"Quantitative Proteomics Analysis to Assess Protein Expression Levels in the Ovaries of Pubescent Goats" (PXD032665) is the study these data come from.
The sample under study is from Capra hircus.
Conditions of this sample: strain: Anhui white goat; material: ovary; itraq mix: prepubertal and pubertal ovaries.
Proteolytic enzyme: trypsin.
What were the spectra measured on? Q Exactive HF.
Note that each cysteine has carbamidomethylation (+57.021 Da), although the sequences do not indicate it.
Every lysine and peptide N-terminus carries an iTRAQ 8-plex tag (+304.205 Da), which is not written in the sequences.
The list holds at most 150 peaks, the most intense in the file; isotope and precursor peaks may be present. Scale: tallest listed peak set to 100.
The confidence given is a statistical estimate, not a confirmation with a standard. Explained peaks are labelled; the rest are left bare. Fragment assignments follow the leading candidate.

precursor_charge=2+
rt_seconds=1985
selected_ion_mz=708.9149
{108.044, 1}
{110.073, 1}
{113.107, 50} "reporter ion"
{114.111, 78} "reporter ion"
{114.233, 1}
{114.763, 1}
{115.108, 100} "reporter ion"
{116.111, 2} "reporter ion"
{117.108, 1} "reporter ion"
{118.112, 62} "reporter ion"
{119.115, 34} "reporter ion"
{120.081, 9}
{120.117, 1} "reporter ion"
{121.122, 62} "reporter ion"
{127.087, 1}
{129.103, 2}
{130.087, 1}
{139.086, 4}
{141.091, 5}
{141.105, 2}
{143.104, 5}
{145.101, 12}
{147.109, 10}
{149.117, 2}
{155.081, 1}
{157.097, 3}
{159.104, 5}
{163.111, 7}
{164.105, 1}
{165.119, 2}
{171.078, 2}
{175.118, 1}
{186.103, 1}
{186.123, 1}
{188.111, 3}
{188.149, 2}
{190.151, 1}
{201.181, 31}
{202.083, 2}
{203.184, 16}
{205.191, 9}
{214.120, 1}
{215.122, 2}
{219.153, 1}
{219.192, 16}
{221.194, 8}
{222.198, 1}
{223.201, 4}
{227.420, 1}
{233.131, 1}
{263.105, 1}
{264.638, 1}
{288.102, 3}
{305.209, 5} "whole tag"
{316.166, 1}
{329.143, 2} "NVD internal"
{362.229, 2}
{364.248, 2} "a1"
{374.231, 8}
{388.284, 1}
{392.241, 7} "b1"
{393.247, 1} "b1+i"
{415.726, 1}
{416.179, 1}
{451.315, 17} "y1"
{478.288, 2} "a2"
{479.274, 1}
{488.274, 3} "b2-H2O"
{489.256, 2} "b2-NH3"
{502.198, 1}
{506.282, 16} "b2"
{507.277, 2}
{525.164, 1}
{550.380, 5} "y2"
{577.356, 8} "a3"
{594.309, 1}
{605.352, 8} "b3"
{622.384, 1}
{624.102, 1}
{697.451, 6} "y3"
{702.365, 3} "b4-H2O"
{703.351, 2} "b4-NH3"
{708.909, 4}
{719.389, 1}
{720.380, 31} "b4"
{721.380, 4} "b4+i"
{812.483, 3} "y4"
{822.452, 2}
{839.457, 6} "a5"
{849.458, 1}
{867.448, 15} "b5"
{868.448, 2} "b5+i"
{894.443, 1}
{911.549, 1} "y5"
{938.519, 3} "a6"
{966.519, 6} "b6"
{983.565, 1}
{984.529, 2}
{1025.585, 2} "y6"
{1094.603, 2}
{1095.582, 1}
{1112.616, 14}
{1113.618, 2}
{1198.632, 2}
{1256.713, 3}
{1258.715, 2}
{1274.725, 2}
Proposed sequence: SNVDFVK
ID confidence: 99%
Elemental formula: C50[13C]14H105N15[15N]2O18 | Mass error: -5.7 ppm | Matched intensity: 69% | Cleavages seen: 6 of 6 | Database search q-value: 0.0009 | Neutral mass: 1415.815 Da | Stretches of unproven order: none